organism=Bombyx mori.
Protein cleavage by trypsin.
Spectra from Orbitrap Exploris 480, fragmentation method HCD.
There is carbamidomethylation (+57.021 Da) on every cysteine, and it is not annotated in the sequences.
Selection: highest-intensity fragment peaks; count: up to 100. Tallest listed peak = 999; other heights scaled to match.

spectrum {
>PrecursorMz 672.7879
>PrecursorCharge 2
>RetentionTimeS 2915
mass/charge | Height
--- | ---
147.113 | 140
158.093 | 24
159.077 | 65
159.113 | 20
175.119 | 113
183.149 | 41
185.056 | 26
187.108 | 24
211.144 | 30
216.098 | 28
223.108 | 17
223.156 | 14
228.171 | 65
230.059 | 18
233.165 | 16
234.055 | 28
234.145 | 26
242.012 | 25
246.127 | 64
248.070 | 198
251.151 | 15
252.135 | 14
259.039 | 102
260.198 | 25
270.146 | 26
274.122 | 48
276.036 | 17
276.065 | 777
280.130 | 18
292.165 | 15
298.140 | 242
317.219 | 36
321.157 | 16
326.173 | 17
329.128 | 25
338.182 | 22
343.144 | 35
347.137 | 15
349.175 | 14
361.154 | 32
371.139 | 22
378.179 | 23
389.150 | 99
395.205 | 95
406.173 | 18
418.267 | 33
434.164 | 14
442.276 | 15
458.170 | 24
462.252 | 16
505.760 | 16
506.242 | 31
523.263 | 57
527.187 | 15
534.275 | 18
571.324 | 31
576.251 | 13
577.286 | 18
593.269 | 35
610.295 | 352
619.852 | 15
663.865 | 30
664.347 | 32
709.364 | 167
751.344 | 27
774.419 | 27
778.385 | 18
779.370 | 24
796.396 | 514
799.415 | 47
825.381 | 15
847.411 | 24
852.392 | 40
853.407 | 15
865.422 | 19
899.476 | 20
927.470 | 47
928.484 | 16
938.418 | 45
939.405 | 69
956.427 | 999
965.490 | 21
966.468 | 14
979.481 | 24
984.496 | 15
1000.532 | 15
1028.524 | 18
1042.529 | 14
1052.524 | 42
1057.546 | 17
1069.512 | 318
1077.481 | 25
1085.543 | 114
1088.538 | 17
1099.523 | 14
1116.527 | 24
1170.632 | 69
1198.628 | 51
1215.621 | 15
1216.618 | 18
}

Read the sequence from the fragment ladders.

Precursor record: m/z 672.7879 | charge 2+ | neutral mass 1343.561 Da.

Reading the y ions from the C-terminus, with water plus a proton (19.018) as the start:
y1 175.119: +156.101 = R
y2 338.182: +163.063 = Y
y3 395.205: +57.023 = G
y4 523.263: +128.058 = Q
y5 610.295: +87.032 = S
y6 709.364: +99.069 = V
y7 796.396: +87.032 = S
y8 956.427: +160.031 = C(+57.02)
y9 1069.512: +113.085 = L/I
What remains between the final y ion and the whole peptide (MH+)? 275.06 = possibly C(+57.02) + D

b ladder as read from the N-terminus, with a proton (1.007) as the base:
b2 276.065: +275.058 = possibly C(+57.02) + D
b3 389.150: +113.085 = L/I

Sequence with mass gaps: {275.058}LCSVSQGYR. Any L could be I.

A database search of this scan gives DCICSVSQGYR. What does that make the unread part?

275.058 = DC[Carbamidomethyl] (calculated 275.058)
Total: 1343.560 Da calculated, 1343.561 Da from the precursor.

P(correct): 0.99
Assigned peaks:
175.119	y1
338.182	y2
395.205	y3
523.263	y4
610.295	y5
709.364	y6
796.396	y7
956.427	y8
1069.512	y9
276.065	b2
389.150	b3
158.093	y1-17
321.157	y2-17
378.179	y3-17
506.242	y4-17
593.269	y5-17
778.385	y7-18
779.370	y7-17
938.418	y8-18
939.405	y8-17
371.139	b3-18
248.070	a2
361.154	a3
216.098	int SQ
246.127	int CI-28
274.122	int CI
329.128	int CSV-18
347.137	int CSV
Further peaks fit a co-eluting peptide: VSVREPMQTGIK/2 at m/z 672.87, with y1 147.113, b2 187.108, y2 260.198, y3 317.219, y4 418.267, b4 442.276, b5 571.324, y7 774.419, b7 799.415, b8 927.470, b9 1028.524, b10 1085.543, b11 1198.628